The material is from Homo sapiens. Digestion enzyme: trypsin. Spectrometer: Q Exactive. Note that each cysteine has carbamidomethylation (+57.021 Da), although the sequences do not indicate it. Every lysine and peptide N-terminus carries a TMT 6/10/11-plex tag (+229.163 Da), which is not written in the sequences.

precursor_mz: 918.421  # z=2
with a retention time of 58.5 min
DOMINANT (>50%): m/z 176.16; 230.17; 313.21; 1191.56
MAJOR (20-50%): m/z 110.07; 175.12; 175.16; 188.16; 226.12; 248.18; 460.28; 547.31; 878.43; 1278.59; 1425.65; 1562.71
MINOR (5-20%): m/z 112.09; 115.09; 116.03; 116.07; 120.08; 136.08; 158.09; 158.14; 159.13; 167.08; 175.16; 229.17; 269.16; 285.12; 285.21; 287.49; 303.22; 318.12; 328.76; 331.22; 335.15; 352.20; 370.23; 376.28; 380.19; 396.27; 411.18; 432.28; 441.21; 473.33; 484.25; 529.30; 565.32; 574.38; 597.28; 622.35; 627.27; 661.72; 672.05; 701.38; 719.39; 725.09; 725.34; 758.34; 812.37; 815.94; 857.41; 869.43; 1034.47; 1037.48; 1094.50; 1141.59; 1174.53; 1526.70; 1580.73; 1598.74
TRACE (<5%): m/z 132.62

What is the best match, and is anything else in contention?
T(+79.97)FSPGPQSQYVCR
ID confidence: 0.99

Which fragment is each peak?
tag ion at 230.17, y10 at 1191.56, y1 at 175.12, y11 at 1278.59, b3-H3PO4 at 547.31, b2-H3PO4 at 460.28, y12 at 1425.65, int. PGPQ at 380.19, y6 at 812.37, y8 at 1037.48, y9 at 1094.50, precursor-H3PO4++ at 869.43, y2-NH3 at 318.12, b3-H2O at 627.27, imm. Y at 136.08, y4 at 597.28, y10-NH3 at 1174.53, b5-H3PO4 at 701.38, b1 at 411.18, y2 at 335.15, imm. R-NH3 at 112.09, y1-NH3 at 158.09, b9-H3PO4 at 1141.59, y5 at 725.34, imm. F at 120.08, int. PQSQ at 441.21

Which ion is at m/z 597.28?
m/z 597.28 is identified as y4, representing the last 4 residues (YVCR), charge 1+.

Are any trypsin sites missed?
Zero missed sites.

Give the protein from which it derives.
Protein KIBRA (WWC1, Q8IX03), residues 929 to 941.

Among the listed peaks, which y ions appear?
y1, y2, y4, y5, y6, y8, y9, y10, y11 and y12.